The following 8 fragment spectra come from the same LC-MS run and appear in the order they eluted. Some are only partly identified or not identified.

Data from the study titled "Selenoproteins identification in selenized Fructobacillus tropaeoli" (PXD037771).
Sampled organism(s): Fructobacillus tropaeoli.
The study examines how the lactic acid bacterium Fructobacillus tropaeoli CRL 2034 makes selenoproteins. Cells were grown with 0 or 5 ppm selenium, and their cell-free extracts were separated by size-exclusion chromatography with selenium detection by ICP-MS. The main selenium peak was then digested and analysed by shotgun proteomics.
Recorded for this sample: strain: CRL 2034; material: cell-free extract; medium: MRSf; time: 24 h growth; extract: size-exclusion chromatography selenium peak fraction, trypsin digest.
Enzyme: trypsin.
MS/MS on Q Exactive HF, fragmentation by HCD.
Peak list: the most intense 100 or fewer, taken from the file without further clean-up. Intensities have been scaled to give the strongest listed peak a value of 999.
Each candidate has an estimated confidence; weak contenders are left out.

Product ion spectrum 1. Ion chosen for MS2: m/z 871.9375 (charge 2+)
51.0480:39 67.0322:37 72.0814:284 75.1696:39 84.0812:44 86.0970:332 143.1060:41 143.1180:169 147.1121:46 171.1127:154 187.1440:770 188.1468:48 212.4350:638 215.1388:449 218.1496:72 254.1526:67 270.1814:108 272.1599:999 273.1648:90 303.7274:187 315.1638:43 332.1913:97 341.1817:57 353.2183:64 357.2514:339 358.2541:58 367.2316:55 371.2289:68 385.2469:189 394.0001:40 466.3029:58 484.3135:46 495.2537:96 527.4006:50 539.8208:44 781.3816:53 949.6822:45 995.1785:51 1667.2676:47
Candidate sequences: {"TIGIVSTSSDAGGTYNAK selected as M+1": 0.99}
Fragment matches: 147.1121 is y1; 218.1496 is y2; 332.1913 is y3; 495.2537 is y4; 781.3816 is y8; 215.1388 is b2; 272.1599 is b3; 385.2469 is b4; 484.3135 is b5; 315.1638 is y3-NH3; 254.1526 is b3-H2O; 367.2316 is b4-H2O; 466.3029 is b5-H2O; 187.1440 is a2; 357.2514 is a4; 143.1180 is int(IG-CO); 171.1127 is int(IG); 270.1814 is int(GIV); 72.0814 is imm(V); 84.0812 is imm(K-NH3); 86.0970 is imm(L/I); 188.1468 is a2 isotope; 273.1648 is b3 isotope; 358.2541 is a4 isotope

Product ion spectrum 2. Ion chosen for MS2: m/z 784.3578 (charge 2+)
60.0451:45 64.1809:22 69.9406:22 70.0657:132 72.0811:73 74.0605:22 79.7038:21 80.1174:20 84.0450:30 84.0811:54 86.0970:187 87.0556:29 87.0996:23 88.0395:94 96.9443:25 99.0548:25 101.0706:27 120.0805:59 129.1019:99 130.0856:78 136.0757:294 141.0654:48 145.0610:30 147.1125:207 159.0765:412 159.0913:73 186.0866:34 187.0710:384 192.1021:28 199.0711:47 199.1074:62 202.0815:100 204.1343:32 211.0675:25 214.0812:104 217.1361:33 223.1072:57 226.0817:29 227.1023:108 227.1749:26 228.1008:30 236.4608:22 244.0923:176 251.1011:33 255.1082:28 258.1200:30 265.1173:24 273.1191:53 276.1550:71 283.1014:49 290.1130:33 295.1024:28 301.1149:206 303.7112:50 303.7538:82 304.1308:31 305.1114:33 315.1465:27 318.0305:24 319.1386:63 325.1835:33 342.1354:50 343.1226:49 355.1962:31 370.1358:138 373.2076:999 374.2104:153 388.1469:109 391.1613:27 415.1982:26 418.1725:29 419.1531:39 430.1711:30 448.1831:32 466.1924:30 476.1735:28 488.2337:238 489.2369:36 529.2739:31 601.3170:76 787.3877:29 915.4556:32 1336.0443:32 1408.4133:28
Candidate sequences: {"DAGGSYTGAWLDPEK selected as M+1": 0.99}
Fragment matches: 147.1125 is y1; 276.1550 is y2; 373.2076 is y3; 488.2337 is y4; 601.3170 is y5; 915.4556 is y8; 187.0710 is b2; 244.0923 is b3; 301.1149 is b4; 388.1469 is b5; 129.1019 is y1-H2O; 130.0856 is y1-NH3; 355.1962 is y3-H2O; 226.0817 is b3-H2O; 283.1014 is b4-H2O; 370.1358 is b5-H2O; 88.0395 is a1; 159.0765 is a2; 273.1191 is a4; 145.0610 is int(GS); 186.0866 is int(AGG); 199.1074 is int(PE-CO); 202.0815 is int(GGS); 223.1072 is int(SY-CO); 227.1023 is int(PE); 251.1011 is int(SY); 265.1173 is int(YT); 315.1465 is int(GAW); 415.1982 is int(WLD); 60.0451 is imm(S); 70.0657 is imm(P); 74.0605 is imm(T); 84.0450 is imm(E-H2O); 84.0811 is imm(K-NH3); 86.0970 is imm(L/I); 136.0757 is imm(Y); 159.0913 is imm(W); 87.0996 is imm(L/I) isotope; 374.2104 is y3 isotope; 489.2369 is y4 isotope

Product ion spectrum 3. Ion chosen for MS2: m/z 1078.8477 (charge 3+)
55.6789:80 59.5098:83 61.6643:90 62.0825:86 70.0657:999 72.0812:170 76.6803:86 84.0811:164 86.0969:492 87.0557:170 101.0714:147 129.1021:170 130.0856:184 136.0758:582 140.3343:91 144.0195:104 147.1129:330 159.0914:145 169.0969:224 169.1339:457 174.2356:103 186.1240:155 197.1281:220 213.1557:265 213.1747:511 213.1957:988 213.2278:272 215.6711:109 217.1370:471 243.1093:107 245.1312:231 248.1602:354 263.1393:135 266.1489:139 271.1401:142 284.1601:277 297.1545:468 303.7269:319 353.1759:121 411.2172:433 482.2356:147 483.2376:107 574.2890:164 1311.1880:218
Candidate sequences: {"IMPAQNAGTAAPVSSNYGNVIDWTNSYYTK selected as M+1": 0.55}
Fragment matches: 147.1129 is y1; 248.1602 is y2; 411.2172 is y3; 574.2890 is y4; 245.1312 is b2; 129.1021 is y1-H2O; 130.0856 is y1-NH3; 217.1370 is a2; 169.0969 is int(PA); 169.1339 is int(PV-CO); 197.1281 is int(PV); 243.1093 is int(QN); 266.1489 is int(PVS-H2O); 271.1401 is int(GNV); 284.1601 is int(PVS); 297.1545 is int(PAQ); 482.2356 is int(PAQNA); 70.0657 is imm(P); 72.0812 is imm(V); 84.0811 is imm(K-NH3); 86.0969 is imm(L/I); 87.0557 is imm(N); 101.0714 is imm(Q); 136.0758 is imm(Y); 159.0914 is imm(W)

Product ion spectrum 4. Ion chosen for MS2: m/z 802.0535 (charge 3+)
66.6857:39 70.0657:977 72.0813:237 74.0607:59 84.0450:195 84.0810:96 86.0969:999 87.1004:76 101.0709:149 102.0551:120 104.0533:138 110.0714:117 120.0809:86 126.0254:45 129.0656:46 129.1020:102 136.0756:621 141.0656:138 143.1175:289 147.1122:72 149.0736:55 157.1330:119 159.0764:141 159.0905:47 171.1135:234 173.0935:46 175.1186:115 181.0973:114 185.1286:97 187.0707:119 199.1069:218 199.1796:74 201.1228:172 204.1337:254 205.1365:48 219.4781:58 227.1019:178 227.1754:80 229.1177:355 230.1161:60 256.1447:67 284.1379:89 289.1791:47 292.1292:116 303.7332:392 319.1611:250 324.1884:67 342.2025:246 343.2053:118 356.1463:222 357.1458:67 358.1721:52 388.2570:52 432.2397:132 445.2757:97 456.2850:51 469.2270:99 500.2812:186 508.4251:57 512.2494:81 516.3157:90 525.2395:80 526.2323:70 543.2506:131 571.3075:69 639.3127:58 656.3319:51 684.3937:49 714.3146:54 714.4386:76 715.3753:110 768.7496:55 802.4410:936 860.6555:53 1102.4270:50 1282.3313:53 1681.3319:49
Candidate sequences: {"GLPEEIQTAYQENGGTPWLDGK selected as M+1": 0.60, "GLPEEIQTAYQEN(+0.98)GGTPWLDGK": 0.05}
The 1 Da shift has two readings: isotope or deamidation.
Fragment matches, assuming the first: 147.1122 is y1; 74.0607 is y1++; 204.1337 is y2; 319.1611 is y3; 432.2397 is y4; 715.3753 is y6; 171.1135 is b2; 129.1020 is y1-H2O; 143.1175 is a2; 356.1463 is int(PEE); 469.2270 is int(LPEE); 512.2494 is int(PWLD); 70.0657 is imm(P); 84.0450 is imm(E-H2O); 84.0810 is imm(K-NH3); 86.0969 is imm(L/I); 101.0709 is imm(Q); 102.0551 is imm(E); 136.0756 is imm(Y); 159.0905 is imm(W); 87.1004 is imm(L/I) isotope; 205.1365 is y2 isotope

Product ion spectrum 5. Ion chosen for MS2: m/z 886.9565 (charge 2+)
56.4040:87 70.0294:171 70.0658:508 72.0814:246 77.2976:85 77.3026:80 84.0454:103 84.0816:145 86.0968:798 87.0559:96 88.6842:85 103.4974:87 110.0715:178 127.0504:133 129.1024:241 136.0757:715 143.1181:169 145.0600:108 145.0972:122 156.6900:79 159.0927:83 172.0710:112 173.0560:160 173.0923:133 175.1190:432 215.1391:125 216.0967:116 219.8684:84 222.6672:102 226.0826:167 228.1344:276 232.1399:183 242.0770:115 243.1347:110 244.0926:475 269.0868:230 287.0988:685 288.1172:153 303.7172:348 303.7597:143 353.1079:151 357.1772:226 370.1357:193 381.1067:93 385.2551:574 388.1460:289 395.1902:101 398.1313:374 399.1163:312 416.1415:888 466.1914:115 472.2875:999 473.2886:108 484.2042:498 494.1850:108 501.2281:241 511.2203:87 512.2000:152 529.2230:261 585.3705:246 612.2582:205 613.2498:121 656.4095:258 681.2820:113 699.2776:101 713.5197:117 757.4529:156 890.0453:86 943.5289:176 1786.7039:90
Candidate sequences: {"N(+0.98)GNELTSIGETAISPIR": 0.55, "NGN(+0.98)ELTSIGETAISPIR": 0.40}
The doubt is over which residue is modified.
Fragment matches, assuming the first: 175.1190 is y1; 385.2551 is y3; 472.2875 is y4; 585.3705 is y5; 656.4095 is y6; 757.4529 is y7; 943.5289 is y9; 173.0560 is b2; 287.0988 is b3; 416.1415 is b4; 529.2230 is b5; 269.0868 is b3-H2O; 398.1313 is b4-H2O; 399.1163 is b4-NH3; 511.2203 is b5-H2O; 512.2000 is b5-NH3; 612.2582 is b6-H2O; 613.2498 is b6-NH3; 145.0600 is a2; 388.1460 is a4; 501.2281 is a5; 145.0972 is int(TA-CO); 172.0710 is int(GN); 173.0923 is int(TA); 215.1391 is int(LT); 216.0967 is int(NE-CO); 226.0826 is int(NE-H2O); 243.1347 is int(EL); 244.0926 is int(NE); 288.1172 is int(GET); 357.1772 is int(NEL); 70.0658 is imm(P); 84.0454 is imm(E-H2O); 86.0968 is imm(L/I); 87.0559 is imm(N); 473.2886 is y4 isotope

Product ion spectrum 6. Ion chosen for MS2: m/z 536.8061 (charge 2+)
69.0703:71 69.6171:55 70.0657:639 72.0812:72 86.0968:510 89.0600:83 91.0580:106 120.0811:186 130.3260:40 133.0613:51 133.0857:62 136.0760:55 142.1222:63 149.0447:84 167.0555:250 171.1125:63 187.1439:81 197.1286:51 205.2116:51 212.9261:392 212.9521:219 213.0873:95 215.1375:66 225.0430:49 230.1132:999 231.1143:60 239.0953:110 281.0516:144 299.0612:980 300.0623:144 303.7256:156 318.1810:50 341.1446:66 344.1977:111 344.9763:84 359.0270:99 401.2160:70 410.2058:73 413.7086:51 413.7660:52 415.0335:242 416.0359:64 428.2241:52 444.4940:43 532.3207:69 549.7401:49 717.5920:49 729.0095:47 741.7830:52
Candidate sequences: {"ITFLGLPTPN": 0.65}
Fragment matches: 133.0613 is y1; 230.1132 is y2; 215.1375 is b2; 532.3207 is b5; 213.0873 is y2-NH3; 410.2058 is y4-H2O; 197.1286 is b2-H2O; 344.1977 is b3-H2O; 187.1439 is a2; 171.1125 is int(LG); 318.1810 is int(FLG); 70.0657 is imm(P); 86.0968 is imm(L/I); 120.0811 is imm(F); 231.1143 is y2 isotope

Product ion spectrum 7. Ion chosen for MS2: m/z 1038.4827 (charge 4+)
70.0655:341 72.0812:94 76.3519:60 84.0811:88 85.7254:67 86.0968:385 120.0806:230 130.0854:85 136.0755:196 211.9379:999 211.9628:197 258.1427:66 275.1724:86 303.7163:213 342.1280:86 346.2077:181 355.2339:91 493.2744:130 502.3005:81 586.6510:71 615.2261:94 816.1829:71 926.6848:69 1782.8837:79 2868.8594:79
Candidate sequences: {"AIIGFIDGTEAPAPEDSADYALIGDEDAAFENGSYAFAQK selected as M+1": 0.45, "AIIGFIDGTEAPAPEDSADYALIGDEDAAFEN(+0.98)GSYAFAQK": 0.10}
The 1 Da shift has two readings: isotope or deamidation.
Fragment matches, assuming the first: 275.1724 is y2; 346.2077 is y3; 493.2744 is y4; 355.2339 is b4; 502.3005 is b5; 130.0854 is y1-NH3; 258.1427 is y2-NH3; 342.1280 is int(PED); 615.2261 is int(PEDSAD); 70.0655 is imm(P); 84.0811 is imm(K-NH3); 86.0968 is imm(L/I); 120.0806 is imm(F); 136.0755 is imm(Y)

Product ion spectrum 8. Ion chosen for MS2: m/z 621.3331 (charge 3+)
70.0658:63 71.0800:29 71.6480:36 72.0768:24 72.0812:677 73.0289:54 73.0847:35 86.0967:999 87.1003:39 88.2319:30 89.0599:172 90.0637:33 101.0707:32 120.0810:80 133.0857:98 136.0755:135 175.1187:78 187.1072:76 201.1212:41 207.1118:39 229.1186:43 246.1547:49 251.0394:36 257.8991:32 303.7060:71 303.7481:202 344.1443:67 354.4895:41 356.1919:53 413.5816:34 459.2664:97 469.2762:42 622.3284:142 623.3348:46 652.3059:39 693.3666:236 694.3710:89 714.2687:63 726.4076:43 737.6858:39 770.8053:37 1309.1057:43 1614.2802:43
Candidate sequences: {"QNLLSGLLDDVAYNVAR selected as M+1": 0.90}
Fragment matches: 175.1187 is y1; 246.1547 is y2; 459.2664 is y4; 693.3666 is y6; 356.1919 is b3; 469.2762 is b4; 726.4076 is b7; 101.0707 is a1; 201.1212 is int(LS); 229.1186 is int(LD); 344.1443 is int(LDD); 72.0812 is imm(V); 86.0967 is imm(L/I); 136.0755 is imm(Y); 73.0847 is imm(V) isotope; 87.1003 is imm(L/I) isotope; 694.3710 is y6 isotope